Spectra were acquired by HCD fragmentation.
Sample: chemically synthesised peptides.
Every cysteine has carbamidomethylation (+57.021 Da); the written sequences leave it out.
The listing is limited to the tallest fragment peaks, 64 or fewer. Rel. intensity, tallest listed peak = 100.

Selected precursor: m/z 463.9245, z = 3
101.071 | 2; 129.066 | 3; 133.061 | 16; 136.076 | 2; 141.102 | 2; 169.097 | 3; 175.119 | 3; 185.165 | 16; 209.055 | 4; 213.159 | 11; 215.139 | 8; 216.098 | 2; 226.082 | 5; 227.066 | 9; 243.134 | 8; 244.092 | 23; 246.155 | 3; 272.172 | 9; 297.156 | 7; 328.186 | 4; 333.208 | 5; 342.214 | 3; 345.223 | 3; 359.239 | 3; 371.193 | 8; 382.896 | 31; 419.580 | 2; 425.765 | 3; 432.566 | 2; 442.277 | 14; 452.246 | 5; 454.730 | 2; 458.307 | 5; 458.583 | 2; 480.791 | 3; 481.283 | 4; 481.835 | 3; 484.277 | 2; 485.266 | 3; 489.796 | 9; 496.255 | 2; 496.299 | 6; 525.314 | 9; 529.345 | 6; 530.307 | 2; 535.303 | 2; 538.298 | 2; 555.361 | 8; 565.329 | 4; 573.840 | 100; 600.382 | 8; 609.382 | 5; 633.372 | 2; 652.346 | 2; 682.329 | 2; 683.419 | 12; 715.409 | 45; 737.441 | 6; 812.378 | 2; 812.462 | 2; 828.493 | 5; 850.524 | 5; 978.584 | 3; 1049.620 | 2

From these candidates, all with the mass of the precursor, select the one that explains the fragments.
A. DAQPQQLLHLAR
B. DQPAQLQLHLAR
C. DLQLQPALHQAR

B.

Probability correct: 0.99
Fragment annotation:
- 101.071: Imm-Q
- 141.102: int PA-CO
- 169.097: int PA
- 175.119: y1
- 216.098: a2
- 226.082: b2-H2O
- 227.066: b2-NH3
- 244.092: b2
- 246.155: y2
- 297.156: int QPA
- 342.214: y3-NH3
- 359.239: y3
- 382.896: y10+++
- 425.765: y7++
- 481.283: y8-NH3++
- 489.796: y8++
- 496.299: y4
- 525.314: y9++
- 538.298: int PAQLQ
- 565.329: y10-NH3++
- 573.840: y10++
- 609.382: y5
- 737.441: y6
- 850.524: y7
- 978.584: y8
- 1049.620: y9